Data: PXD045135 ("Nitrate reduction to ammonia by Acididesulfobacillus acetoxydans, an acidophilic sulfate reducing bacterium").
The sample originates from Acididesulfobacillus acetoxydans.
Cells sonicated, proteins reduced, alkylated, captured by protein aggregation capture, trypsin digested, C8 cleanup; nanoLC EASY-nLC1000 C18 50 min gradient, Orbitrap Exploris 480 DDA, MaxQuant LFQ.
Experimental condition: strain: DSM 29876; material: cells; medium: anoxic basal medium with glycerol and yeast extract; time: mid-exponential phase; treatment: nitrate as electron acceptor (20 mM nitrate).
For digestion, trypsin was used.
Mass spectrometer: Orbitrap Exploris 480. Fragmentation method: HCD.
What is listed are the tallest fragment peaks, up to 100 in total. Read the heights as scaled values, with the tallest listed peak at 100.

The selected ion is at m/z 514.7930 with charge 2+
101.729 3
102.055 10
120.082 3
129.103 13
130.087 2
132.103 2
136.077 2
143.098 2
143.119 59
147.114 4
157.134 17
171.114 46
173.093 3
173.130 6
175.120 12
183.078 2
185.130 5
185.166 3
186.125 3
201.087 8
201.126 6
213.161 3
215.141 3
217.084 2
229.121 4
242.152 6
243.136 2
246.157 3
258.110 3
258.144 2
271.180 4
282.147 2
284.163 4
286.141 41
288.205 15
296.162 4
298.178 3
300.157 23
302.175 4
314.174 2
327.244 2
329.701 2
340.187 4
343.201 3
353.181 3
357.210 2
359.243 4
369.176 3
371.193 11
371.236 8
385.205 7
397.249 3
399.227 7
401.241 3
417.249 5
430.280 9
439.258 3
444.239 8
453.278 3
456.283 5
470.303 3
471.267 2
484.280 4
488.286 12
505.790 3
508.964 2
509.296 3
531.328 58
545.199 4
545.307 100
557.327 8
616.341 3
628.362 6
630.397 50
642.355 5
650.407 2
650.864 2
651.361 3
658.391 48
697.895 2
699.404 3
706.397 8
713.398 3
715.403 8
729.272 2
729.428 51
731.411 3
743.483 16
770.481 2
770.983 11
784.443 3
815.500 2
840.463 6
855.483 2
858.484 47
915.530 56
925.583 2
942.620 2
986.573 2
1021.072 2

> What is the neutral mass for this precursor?
Multiplying (m/z − 1.00728) by 2 gives a neutral mass of 1027.571 Da.

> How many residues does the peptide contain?
Peptide length = 10 residues.

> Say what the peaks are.
175.120 [y_1], 288.205 [y_2], 417.249 [y_3], 488.286 [y_4], 545.307 [y_5], 658.391 [y_6], 329.701 [y_6++], 729.428 [y_7], 171.114 [b_2], 300.157 [b_3], 371.193 [b_4], 484.280 [b_5], 271.180 [y_2-NH3], 840.463 [y_8-H2O], 282.147 [b_3-H2O], 353.181 [b_4-H2O], 143.119 [a_2], 343.201 [a_4], 456.283 [a_5], 505.790 [p-H2O++], 157.134 [int. AL-CO], 173.093 [int. EA-CO], 183.078 [int. EA-H2O], 185.130 [int. AL], 201.087 [int. EA], 215.141 [int. LE-CO], 242.152 [int. ALG], 243.136 [int. LE], 258.110 [int. GAE], 296.162 [int. LEA-H2O], 314.174 [int. LEA], 102.055 [E immonium]

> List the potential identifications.
GLEALGAEIR (confidence 99%)
Probably mixed in: RVGMIAAIERGEKI (3+), giving 132.103 [y_1], 444.239 [b_4], 557.327 [b_5], 628.362 [b_6], 699.404 [b_7], 731.411 [y_6], 915.530 [y_8], 986.573 [y_9]